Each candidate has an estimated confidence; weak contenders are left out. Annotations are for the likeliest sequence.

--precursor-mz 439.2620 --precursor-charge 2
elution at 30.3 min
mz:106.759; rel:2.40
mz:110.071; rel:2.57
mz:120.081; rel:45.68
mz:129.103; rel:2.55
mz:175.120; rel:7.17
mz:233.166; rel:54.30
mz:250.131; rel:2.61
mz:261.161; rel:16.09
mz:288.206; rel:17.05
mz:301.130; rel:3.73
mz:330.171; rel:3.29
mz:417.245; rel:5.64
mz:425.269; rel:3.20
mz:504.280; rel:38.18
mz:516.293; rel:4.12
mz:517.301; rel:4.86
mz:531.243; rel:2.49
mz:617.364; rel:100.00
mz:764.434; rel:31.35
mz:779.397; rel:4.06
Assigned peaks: y1 +R = 175.120 | y2 +I = 288.206 | y3 +E = 417.245 | y4 +S = 504.280 | y5 +L = 617.364 | y6 +F = 764.434 | b2 +LF = 261.161 | a2 = 233.166 | imm. F = 120.081
Suggested sequence: LFLSEIR - confident
Formula: C41H68N10O11; Calculated monoisotopic mass: 876.5069 Da; Matched intensity: 90%; From protein: Heterodisulfide reductase subunit C (SAMN02745219_00998, A0A1M6DTW5); Precursor neutral mass: 876.509 Da; Cleavage: one end was not made by the enzyme

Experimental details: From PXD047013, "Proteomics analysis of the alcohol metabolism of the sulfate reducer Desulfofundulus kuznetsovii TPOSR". The specimen is from Desulfofundulus sp. TPOSR. Experimental condition: strain: TPOSR (DSM 110707); genome: GCF_011393055.1; material: cells; treatment: lactate (20 mM) as electron donor; time: mid-exponential phase. Enzyme: trypsin. Run on Orbitrap Exploris 480, fragmented with HCD.